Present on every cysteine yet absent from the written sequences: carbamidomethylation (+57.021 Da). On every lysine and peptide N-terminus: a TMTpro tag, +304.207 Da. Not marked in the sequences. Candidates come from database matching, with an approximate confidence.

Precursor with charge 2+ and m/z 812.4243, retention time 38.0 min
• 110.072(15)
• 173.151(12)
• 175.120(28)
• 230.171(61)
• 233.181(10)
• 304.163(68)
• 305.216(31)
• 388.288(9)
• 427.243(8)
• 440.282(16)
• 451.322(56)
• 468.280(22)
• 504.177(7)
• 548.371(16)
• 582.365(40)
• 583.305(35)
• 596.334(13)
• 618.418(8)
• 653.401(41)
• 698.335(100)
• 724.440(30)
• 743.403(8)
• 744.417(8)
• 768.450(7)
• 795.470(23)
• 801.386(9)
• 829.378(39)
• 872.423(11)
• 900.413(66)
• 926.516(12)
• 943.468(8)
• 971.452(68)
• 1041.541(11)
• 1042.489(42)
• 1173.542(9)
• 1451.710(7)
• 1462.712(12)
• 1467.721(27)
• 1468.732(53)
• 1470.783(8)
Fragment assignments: 305.216: tag ion, 440.282: a1, 451.322: y1, 468.280: b1, 582.365: y2, 583.305: b2, 653.401: y3, 698.335: b3, 724.440: y4, 795.470: y5, 801.386: a4, 829.378: b4, 872.423: a5, 900.413: b5, 926.516: y6, 971.452: b6, 1041.541: y7, 1042.489: b7
Leading candidate: YDDMAAAMK
How sure: 99%
Modified residues: only the fixed ones
Elemental formula: C58[13C]14H116N12[15N]4O21S2
Mass error: +2.9 ppm
Share of listed intensity explained: 62%
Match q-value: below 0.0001
Measured neutral mass: 1622.834 Da
Order taken from the database: none

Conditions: Sample origin: Mus musculus. The sample: material: medial prefrontal cortex. enzyme=trypsin. Analysis was carried out on Orbitrap Fusion Lumos.